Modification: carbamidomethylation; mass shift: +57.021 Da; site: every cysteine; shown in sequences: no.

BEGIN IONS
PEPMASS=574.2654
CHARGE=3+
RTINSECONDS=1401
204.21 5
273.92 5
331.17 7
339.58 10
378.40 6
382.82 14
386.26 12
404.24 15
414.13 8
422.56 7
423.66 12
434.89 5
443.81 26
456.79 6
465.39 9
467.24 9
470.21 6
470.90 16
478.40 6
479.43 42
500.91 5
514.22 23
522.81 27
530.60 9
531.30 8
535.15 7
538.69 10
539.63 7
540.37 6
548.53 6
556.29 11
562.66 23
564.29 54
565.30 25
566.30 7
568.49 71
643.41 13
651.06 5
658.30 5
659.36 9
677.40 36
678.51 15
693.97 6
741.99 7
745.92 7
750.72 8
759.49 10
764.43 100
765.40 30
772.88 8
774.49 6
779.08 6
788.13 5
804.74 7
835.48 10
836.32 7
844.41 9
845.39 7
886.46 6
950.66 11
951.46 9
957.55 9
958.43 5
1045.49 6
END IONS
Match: ICHTMQDASLCSLGK
Probability: 0.99
Chemical formula: C69H117N21O24S3
Monoisotopic mass: 1719.7742 Da
Residues the ladder does not order: I1-M5, Q6-D7, S12-L13, G14-K15
Annotation:
y2: 204.21
y4: 404.24
y5: 564.29
y6: 677.40
y7: 764.43
y7^2+: 382.82
y8: 835.48
b5: 643.41
b7: 886.46
b7^2+: 443.81
b8: 957.55
b8^2+: 479.43
b9^2+: 522.81
b13^2+: 759.49
b8-H2O^2+: 470.21
y4-H2O or b6^2+: 386.26
b11^2+ or y6-H2O: 659.36
prec-H2O^3+: 568.49
y5 isotope: 565.30
y6 isotope: 678.51
y7 isotope: 765.40
b8 isotope: 958.43

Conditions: In terms of species, the sample is from Eubacterium limosum. Recorded for this sample: strain: ATCC 8486; material: cells; medium: defined medium with 50 mM proline betaine; treatment: growth substrate proline betaine. Protein digestion was performed with trypsin. The spectra were recorded on Orbitrap Fusion. Fragments were measured at unit resolution, so match them within 0.5 m/z.